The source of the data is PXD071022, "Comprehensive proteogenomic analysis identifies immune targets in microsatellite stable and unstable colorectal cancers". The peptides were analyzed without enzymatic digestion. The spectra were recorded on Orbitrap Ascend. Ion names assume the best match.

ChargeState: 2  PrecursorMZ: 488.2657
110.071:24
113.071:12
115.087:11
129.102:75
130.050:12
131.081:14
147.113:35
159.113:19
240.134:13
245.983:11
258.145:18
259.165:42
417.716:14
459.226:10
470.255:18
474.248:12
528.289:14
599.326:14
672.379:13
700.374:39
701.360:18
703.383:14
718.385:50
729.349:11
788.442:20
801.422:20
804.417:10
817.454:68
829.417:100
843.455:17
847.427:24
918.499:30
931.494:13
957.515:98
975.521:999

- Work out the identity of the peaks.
  147.113 -> y1; 718.385 -> y6; 817.454 -> y7; 918.499 -> y8; 258.145 -> b3; 528.289 -> b5; 599.326 -> b6; 700.374 -> b7; 829.417 -> b8; 129.102 -> y1-H2O; 701.360 -> y6-NH3; 240.134 -> b3-H2O; 131.081 -> a2; 672.379 -> a7; 801.422 -> a8; 975.521 -> precursor

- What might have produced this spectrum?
  GTVNRATEK
Conf.: firm, 99%

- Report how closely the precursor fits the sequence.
  The calculated m/z equals 488.2645; accordingly, the error equals +2.4 ppm.